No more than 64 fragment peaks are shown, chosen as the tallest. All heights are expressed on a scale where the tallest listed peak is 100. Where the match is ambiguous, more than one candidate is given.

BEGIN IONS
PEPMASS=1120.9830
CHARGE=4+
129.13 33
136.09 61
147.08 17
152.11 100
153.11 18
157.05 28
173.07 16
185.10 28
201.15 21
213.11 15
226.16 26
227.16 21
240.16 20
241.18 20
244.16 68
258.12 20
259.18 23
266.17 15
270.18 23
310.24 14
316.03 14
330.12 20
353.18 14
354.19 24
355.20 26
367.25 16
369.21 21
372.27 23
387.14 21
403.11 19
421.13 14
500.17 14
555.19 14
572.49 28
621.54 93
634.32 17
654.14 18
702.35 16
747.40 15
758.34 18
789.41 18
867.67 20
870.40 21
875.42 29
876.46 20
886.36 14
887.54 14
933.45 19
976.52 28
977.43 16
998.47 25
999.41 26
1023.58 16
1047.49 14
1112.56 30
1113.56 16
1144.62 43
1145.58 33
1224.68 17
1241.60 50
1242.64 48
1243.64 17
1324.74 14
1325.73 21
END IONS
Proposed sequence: no reliable match

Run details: Source organism: Mus musculus. Spectra from Orbitrap Fusion Lumos. Low-resolution MS/MS; allow 0.5 m/z on fragment masses.